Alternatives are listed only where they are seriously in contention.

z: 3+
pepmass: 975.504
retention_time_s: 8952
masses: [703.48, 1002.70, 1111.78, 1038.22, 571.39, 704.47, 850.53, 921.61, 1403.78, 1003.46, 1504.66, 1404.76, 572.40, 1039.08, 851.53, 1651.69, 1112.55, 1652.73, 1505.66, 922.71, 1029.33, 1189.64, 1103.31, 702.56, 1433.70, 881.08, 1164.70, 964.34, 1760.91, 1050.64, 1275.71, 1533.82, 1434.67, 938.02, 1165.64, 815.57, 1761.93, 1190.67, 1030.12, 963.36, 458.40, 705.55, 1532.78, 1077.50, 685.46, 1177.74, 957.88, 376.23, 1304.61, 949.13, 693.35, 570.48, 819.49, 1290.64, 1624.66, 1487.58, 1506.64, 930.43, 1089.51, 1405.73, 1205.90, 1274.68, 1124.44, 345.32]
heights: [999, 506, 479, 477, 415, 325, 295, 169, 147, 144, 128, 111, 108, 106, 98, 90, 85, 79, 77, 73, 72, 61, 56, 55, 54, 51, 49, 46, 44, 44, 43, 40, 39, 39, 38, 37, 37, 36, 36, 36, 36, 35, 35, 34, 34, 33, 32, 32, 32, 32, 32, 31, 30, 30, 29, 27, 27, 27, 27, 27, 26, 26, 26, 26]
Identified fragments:
m/z 376.23: y(1) +K[TMT6plex]
m/z 703.48: y(4) +PET
m/z 850.53: y(5) +F
m/z 921.61: y(6) +A
m/z 1050.64: y(7) +E
m/z 1164.70: y(8) +N
m/z 1177.74: y(18)++
m/z 345.32: b(1) +[TMT6plex]-N[Deamidated]
m/z 458.40: b(2) +L
m/z 571.39: b(3) +I
m/z 930.43: b(6) +PFD
m/z 1189.64: b(8) +QM
m/z 1403.78: b(10) +TI
m/z 702.56: b(10)++
m/z 1532.78: b(11) +E
m/z 1760.91: b(13) +DL
m/z 881.08: b(13)++
m/z 938.02: b(14)++ +N
m/z 1002.70: b(15)++ +E
m/z 1038.22: b(16)++ +A
m/z 1111.78: b(17)++ +F
m/z 685.46: y(4)-H2O
m/z 572.40: b(3) isotope
m/z 704.47: y(4) isotope
m/z 851.53: y(5) isotope
m/z 922.71: y(6) isotope
m/z 1165.64: y(8) isotope
m/z 1190.67: b(8) isotope
m/z 1404.76: b(10) isotope
m/z 1533.82: b(11) isotope
m/z 1761.93: b(13) isotope
Match: [TMT6plex]-N[Deamidated]LIPFDQMTIEDLNEAFPETK[TMT6plex]
Confidence: very high, 98%
Modified residues: a TMT 6/10/11-plex tag on the N-terminus, deamidation on N1 and a TMT 6/10/11-plex tag on K21
Theoretical neutral mass: 2923.4931 Da
Protein: ATP synthase peripheral stalk subunit d, mitochondrial (ATP5PD, O75947)
Position in protein: 124-144

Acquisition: The sample was obtained from Homo sapiens. Proteolysis was carried out with trypsin. The mass spectrometer used was Orbitrap Fusion Lumos, with CID as the fragmentation method. Fragment m/z values are accurate only to about 0.5.